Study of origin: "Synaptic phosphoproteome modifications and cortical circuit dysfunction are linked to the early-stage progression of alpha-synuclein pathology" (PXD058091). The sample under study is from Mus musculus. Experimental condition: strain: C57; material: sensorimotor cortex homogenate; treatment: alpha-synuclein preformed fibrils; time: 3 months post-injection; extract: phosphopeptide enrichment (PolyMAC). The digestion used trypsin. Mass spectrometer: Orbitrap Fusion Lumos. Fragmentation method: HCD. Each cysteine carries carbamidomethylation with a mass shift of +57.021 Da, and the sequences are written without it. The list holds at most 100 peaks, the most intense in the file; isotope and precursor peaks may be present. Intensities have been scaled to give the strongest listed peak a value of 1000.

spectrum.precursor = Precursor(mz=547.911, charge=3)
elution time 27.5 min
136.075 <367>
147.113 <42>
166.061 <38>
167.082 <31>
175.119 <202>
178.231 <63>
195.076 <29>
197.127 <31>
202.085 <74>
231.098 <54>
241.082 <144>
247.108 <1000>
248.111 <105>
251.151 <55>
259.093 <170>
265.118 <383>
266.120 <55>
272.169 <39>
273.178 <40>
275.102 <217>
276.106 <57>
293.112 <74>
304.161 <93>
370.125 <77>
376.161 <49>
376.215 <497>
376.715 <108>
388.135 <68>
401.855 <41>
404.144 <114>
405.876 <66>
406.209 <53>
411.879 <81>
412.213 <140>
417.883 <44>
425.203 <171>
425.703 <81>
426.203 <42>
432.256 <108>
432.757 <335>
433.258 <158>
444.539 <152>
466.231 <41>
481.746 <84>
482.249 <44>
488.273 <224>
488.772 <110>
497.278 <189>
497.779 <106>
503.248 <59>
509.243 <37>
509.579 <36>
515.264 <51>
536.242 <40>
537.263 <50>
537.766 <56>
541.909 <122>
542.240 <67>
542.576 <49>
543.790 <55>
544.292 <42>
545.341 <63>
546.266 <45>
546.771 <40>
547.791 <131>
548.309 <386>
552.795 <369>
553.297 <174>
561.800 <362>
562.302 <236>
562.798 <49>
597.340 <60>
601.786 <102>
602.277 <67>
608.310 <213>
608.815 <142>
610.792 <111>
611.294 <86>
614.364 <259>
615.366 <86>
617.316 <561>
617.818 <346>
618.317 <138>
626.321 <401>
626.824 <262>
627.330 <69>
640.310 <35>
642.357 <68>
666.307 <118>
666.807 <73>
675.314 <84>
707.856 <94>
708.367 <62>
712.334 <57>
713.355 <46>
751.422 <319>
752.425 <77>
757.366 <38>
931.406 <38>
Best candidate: EYEEEIHS(ph)LKER
Confidence in the match: 0.99
Also possible: nothing close
Mods: phosphorylation on S8
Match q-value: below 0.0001
Protein's organism: Mus musculus
Measured neutral mass: 1640.711 Da
Order not fixed by the main ion series: E1-Y2
Labelled peaks: 136.075: imm. Y, 175.119: y1, 231.098: int(EE-CO), 241.082: int(EE-H2O), 251.151: int(IH), 259.093: int(EE), 265.118: a2, 266.120: a2 isotope, 273.178: y4++, 275.102: b2-H2O, 276.106: b2-H2O isotope, 293.112: b2, 304.161: y2, 370.125: int(EEE-H2O), 376.215: y6-H3PO4++, 376.715: y6-H3PO4++ isotope, 388.135: int(EEE), 404.144: b3-H2O, 425.203: y6++, 425.703: y6++ isotope, 426.203: y6++ 2nd isotope, 432.256: y3, 432.757: y7-H3PO4++, 433.258: y7-H3PO4++ isotope, 481.746: y7++, 482.249: y7++ isotope, 497.278: y8-H3PO4++, 497.779: y8-H3PO4++ isotope, 537.263: y8-H2O++, 537.766: y8-H2O++ isotope, 541.909: parent-H2O+++, 542.240: parent-H2O+++ isotope, 542.576: parent-H2O+++ 2nd isotope, 545.341: y4, 546.266: y8++, 546.771: y8++ isotope, 561.800: y9-H3PO4++, 562.302: y9-H3PO4++ isotope, 601.786: y9-H2O++, 602.277: y9-NH3++, 610.792: y9++, 611.294: y9++ isotope, 614.364: y5-H3PO4, 615.366: y5-H3PO4 isotope, 626.321: y10-H3PO4++, 626.824: y10-H3PO4++ isotope, 627.330: y10-H3PO4++ 2nd isotope, 666.307: y10-H2O++, 666.807: y10-H2O++ isotope, 675.314: y10++, 707.856: y11-H3PO4++, 712.334: y5, 751.422: y6-H3PO4, 752.425: y6-H3PO4 isotope